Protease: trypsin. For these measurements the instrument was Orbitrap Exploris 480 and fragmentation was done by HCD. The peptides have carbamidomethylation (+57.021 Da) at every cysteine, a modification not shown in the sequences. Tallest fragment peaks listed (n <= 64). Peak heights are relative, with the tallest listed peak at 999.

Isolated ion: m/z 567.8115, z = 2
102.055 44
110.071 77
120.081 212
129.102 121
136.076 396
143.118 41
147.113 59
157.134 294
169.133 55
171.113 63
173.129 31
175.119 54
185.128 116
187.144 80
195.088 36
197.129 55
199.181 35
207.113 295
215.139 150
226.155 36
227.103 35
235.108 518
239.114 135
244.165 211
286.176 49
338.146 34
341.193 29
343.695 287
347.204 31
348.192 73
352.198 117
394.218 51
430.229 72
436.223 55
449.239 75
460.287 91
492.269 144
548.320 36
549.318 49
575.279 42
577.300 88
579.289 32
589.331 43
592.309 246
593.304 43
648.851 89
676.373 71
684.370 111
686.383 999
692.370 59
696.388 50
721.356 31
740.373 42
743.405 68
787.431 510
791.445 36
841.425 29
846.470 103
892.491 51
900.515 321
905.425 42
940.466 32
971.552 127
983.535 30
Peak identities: 686.383: y6, 235.108: b2, 787.431: y7, 136.076: immonium Y, 900.515: y8, 207.113: a2, 157.134: internal AI-CO, 343.695: y6(2+), 215.139: internal IT, 971.552: y9, 185.128: internal AI, 460.287: y4, 187.144: internal IT-CO, 449.239: b4, 348.192: b3, 197.129: internal IT-H2O, 175.119: y1, 394.218: y7(2+), 286.176: internal AIT, 102.055: immonium E, 589.331: y5, 227.103: internal PE, 347.204: y3
Likeliest peptide: YAITPEIATR, 99%
Mods: none
Molecular formula: C51H83N13O16
Monoisotopic mass: 1133.6081 Da
Precursor mass error: +0.3 ppm
Explained intensity: 61%
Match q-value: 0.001
Specificity: one end was not made by the enzyme